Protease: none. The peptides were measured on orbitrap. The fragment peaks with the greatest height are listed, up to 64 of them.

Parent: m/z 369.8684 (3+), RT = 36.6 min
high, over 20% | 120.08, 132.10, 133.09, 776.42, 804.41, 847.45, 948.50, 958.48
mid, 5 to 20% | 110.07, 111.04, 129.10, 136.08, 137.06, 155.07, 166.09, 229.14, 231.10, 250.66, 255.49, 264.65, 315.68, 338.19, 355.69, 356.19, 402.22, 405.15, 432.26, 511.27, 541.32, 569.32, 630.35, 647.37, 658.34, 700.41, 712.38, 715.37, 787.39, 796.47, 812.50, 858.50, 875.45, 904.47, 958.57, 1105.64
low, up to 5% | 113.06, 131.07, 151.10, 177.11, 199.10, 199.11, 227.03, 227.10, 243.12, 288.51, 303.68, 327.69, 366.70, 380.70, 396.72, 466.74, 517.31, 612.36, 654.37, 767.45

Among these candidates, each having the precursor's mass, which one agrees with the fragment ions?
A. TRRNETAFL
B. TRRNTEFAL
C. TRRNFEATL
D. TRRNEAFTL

The answer is C. b and y ions that find a matching peak: 2 for A, 2 for B, 5 for C and 3 for D.

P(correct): 0.99
What each peak is: b6 804.41, a6 776.42, a7 847.45, imm(F) 120.08, y1 132.10, b8-H2O 958.48, b5-NH3 658.34, b5^2+ 338.19, b4^2+ 264.65, b6-NH3 787.39, b4-NH3 511.27, b7 875.45